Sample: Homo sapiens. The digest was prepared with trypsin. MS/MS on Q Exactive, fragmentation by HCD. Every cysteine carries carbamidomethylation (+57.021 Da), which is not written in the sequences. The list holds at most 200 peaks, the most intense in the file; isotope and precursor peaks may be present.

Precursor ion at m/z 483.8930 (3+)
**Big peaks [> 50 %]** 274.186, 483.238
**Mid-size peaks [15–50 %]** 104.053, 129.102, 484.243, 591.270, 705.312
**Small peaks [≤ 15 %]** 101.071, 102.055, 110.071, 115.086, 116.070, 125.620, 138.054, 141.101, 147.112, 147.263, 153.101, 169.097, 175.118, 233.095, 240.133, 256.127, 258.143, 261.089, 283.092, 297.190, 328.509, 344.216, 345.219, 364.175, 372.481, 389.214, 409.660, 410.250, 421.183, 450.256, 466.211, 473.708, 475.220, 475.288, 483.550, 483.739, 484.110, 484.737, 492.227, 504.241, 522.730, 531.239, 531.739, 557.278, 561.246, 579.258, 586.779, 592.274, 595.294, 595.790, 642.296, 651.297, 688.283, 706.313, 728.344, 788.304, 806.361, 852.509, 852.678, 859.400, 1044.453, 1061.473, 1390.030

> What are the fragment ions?
175.118: y1, 274.186: y2, 389.214: y3, 504.241: y4, 591.270: y5, 705.312: y6, 806.361: y7, 595.294: y11 2+, 261.089: b2, 557.278: b5, 859.400: b8, 1061.473: b10, 531.239: b10 2+, 688.283: y6-NH3, 473.708: y9-H2O 2+, 1044.453: y10-NH3, 522.730: y10-NH3 2+, 586.779: y11-NH3 2+, 651.297: y12-NH3 2+, 364.175: b7-H2O 2+, 233.095: a2, 141.101: int PA-CO, 169.097: int PA, 240.133: int EK-H2O, 256.127: int PAS, 258.143: int EK, 297.190: int KPA, 102.055: E immonium, 104.053: M immonium, 531.739: b10 2+ 13C, 592.274: y5 13C, 706.313: y6 13C

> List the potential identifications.
MEKPASTNSDDVR [99%]

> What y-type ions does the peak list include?
y1, y2, y3, y4, y5, y6, y7 and y11.

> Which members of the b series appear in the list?
b2, b5, b8 and b10.

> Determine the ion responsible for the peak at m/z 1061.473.
m/z 1061.473 is b10: the first 10 residues (MEKPASTNSD), charge 1+.